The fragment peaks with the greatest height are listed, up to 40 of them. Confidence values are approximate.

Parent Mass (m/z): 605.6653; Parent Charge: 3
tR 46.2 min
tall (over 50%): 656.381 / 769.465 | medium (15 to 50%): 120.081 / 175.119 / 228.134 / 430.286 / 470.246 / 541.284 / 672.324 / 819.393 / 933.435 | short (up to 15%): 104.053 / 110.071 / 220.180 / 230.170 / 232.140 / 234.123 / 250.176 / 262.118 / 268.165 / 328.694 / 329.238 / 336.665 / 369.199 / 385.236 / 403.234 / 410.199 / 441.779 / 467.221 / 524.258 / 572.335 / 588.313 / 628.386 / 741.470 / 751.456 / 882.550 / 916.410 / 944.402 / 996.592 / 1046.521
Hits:
#1 (tmt)-VTPEIINFMATHGR (very strong)
Theoretical neutral mass: 1813.9712 Da
Precursor error: +1.6 ppm
Share of listed intensity explained: 90%
From protein: Riboflavin biosynthesis protein RibBA (ribBA, A0A6M4X8P4)
Species: Oceanidesulfovibrio marinus
Observed mass: 1813.974 Da
Residues the ladder does not order: P3-E4
Labelled peaks: 104.053 imm M; 110.071 imm H; 120.081 imm F; 175.119 y1; 228.134 int(IN); 230.170 intact tag; 232.140 y2; 234.123 int(NF-CO); 262.118 int(NF); 329.238 b1; 336.665 y6(2+); 369.199 y3; 410.199 y7(2+); 430.286 b2; 467.221 y8(2+); 470.246 y4; 524.258 y5-NH3; 541.284 y5; 628.386 a4; 656.381 b4; 672.324 y6; 741.470 a5; 751.456 b5-H2O; 769.465 b5; 819.393 y7; 882.550 b6; 916.410 y8-NH3; 933.435 y8; 996.592 b7; 1046.521 y9

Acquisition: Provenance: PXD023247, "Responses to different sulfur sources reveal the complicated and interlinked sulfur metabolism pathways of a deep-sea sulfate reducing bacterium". The sample was prepared from Oceanidesulfovibrio marinus. Recorded for this sample: run type: fraction series; strain: CS1; material: cells. Proteolysis was carried out with trypsin. Mass spectrometer Q Exactive Plus, fragmentation HCD.